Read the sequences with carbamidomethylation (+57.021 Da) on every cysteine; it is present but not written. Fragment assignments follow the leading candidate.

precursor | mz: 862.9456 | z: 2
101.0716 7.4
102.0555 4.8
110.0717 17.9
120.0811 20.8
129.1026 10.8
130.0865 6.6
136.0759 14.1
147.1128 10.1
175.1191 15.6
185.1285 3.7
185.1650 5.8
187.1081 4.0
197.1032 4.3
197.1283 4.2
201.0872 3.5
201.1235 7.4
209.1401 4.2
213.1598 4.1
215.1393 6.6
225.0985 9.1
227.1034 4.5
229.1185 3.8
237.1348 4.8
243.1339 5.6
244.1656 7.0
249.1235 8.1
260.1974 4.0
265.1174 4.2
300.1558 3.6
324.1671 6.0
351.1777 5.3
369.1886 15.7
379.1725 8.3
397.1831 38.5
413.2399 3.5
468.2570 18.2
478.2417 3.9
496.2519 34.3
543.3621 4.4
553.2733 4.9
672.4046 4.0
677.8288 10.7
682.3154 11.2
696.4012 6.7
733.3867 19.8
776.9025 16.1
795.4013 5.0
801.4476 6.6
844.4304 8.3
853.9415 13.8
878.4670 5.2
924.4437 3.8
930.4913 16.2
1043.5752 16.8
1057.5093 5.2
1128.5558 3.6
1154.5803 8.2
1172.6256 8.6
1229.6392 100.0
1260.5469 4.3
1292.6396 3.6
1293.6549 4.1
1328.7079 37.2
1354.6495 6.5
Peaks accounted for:
ion	m/z
y1 +R	175.1191
y5	543.3621
y6 +E	672.4046
y7 +Q(+0.98)	801.4476
y8 +E	930.4913
y9 +I	1043.5752
y10 +E	1172.6256
y11 +G	1229.6392
y12 +V	1328.7079
y13^2+ +H	733.3867
y14^2+ +S	776.9025
b4	397.1831
b5 +V	496.2519
b6 +G	553.2733
b7 +E	682.3154
b8 +I	795.4013
b9 +E	924.4437
b4-18	379.1725
b5-18	478.2417
a4	369.1886
a5	468.2570
p-18^2+	853.9415
internal LA	185.1285
internal SH-28	197.1032
internal HV-28	209.1401
internal EI-28	215.1393
internal SH	225.0985
internal HV	237.1348
internal EI	243.1339
internal GEI	300.1558
internal SHV	324.1671
Imm-E	102.0555
Imm-H	110.0717
Candidate: ATSHVGEIEQ(+0.98)ELALAR [99%]
Mods: deamidation on Q10; Precursor error: +1.5 ppm; Explained intensity: 70%; Bond coverage: 11 of 15; Protein: CAP-Gly domain-containing linker protein 1 (CLIP1, P30622); Taxon: Homo sapiens; Precursor neutral mass: 1723.877 Da

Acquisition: The sample originates from Homo sapiens. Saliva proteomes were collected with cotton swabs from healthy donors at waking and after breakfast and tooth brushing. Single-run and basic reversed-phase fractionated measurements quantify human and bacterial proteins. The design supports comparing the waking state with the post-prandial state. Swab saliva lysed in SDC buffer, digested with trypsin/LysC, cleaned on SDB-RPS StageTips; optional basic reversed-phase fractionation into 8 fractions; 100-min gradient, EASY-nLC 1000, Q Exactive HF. Sample conditions: material: saliva; clinical group: healthy; fraction: 4. Proteins were cut into peptides with trypsin. The peptide ions were fragmented by HCD.